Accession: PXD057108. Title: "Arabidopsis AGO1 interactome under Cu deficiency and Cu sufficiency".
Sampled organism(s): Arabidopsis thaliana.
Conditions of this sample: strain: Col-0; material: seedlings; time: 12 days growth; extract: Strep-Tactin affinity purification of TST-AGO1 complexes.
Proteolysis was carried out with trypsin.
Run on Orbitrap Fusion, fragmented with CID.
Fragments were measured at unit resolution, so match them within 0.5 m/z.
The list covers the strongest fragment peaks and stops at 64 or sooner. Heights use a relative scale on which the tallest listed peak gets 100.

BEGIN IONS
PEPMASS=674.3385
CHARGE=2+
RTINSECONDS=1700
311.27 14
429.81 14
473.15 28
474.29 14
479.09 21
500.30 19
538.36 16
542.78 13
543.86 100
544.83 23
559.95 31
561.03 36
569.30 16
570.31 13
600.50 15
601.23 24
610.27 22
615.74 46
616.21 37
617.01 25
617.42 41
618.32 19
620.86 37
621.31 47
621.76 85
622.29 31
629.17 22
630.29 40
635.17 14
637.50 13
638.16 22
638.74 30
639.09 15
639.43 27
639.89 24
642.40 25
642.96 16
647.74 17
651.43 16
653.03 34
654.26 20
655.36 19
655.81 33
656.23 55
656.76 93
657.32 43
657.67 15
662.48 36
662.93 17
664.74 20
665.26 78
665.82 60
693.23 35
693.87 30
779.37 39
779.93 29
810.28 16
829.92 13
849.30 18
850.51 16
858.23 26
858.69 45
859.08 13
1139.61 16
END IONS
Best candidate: AHDVDHGLNLEK, 90%
Theoretical neutral mass: 1346.6579 Da
Error: +3.4 ppm
Bonds covered: 4 of 11
Neutral mass: 1346.662 Da
Order taken from the database: D3-D5, H6-G7, L8-K12
Marked peaks: {"b5": 538.36, "y5": 616.21, "y11^2": 638.74, "parent-H2O^2": 665.26, "y7": 810.28, "y10": 1139.61}